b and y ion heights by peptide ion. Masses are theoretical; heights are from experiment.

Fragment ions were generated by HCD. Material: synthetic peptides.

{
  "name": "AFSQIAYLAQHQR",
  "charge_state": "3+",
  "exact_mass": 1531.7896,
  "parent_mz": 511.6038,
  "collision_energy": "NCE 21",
  "mz_values": [219.113,306.145,440.236,458.243,493.762,547.287,550.304,568.295,614.333,639.332,657.849,731.383,752.416,986.517],
  "intensity_values": [15,2,1,2,15,2,16,1,8,2,100,5,1,1],
  "assignment": ["b2","b3","y3","y7++","y8++","b5","y9++","y4","y10++","y5","y11++","y12++","y6","y8"]
}

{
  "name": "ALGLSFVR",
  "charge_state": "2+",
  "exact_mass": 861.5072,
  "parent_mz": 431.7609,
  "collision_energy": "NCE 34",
  "mz_values": [175.119,185.128,242.150,274.187,421.256,508.288,621.372,678.393,791.477],
  "intensity_values": [11,18,11,2,6,30,9,100,3],
  "assignment": ["y1","b2","b3","y2","y3","y4","y5","y6","y7"]
}

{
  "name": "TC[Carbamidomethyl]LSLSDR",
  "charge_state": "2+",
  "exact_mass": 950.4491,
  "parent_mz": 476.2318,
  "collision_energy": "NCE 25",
  "mz_values": [175.119,262.086,290.146,375.170,377.178,425.708,462.202,490.262,577.294,690.378,850.409],
  "intensity_values": [5,67,2,12,12,16,3,14,72,100,4],
  "assignment": ["y1","b2","y2","b3","y3","y7++","b4","y4","y5","y6","y7"]
}

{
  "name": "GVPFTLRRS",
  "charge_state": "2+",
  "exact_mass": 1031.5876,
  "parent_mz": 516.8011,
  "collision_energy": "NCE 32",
  "mz_values": [106.050,157.097,262.151,386.229,401.218,418.252,438.756,464.280,488.290,615.350,632.384,771.451,779.452,876.505],
  "intensity_values": [1,6,2,7,1,2,100,6,2,16,2,7,2,11],
  "assignment": ["y1","b2","y2","b7++","b4","y3","y7++","b8++","y8++","b6","y5","b7","y6","y7"]
}

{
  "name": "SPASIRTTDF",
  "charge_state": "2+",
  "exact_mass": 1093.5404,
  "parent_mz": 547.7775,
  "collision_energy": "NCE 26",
  "mz_values": [166.086,185.092,256.129,281.113,343.161,407.725,455.735,456.245,465.238,483.209,504.261,612.346,639.310,713.394,752.394,814.442,839.426,910.463,929.469,1007.516],
  "intensity_values": [19,42,31,17,12,3,5,11,38,3,100,6,24,5,29,18,77,89,23,3],
  "assignment": ["y1","b2","b3","y2","b4","b8++","y8++","b5","b9++","y4","y9++","b6","y5","b7","y6","b8","y7","y8","b9","y9"]
}

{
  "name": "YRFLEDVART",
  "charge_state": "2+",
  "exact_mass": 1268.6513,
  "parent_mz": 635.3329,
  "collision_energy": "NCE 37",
  "mz_values": [120.066,276.167,320.172,347.204,412.701,446.272,462.235,467.240,553.801,561.299,575.804,580.324,690.342,709.367,803.426,824.394,923.462,950.494,994.499],
  "intensity_values": [3,3,15,4,4,49,1,2,5,15,16,5,18,13,18,100,19,49,15],
  "assignment": ["y1","y2","b2","y3","b6++","y4","b7++","b3","y9++","y5","b9++","b4","y6","b5","y7","b6","b7","y8","b8"]
}

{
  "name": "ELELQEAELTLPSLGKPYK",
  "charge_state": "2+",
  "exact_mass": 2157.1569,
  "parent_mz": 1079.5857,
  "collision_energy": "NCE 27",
  "mz_values": [147.113,243.134,310.176,372.177,407.229,485.261,535.324,592.345,613.319,705.429,742.362,792.461,813.399,837.459,876.475,889.514,894.001,942.441,958.522,1002.598,1055.526,1103.646,1156.573,1216.730,1269.657,1345.773,1366.710,1416.810,1545.852,1673.911],
  "intensity_values": [3,14,3,28,41,11,5,14,10,5,15,4,15,7,2,100,12,19,9,29,14,44,11,27,4,24,1,28,21,9],
  "assignment": ["y1","b2","y2","b3","y3","b4","y4","y5","b5","y6","b6","y7","b7","y15++","b16++","y8","y16++","b8","y17++","y9","b9","y10","b10","y11","b11","y12","b12","y13","y14","y15"]
}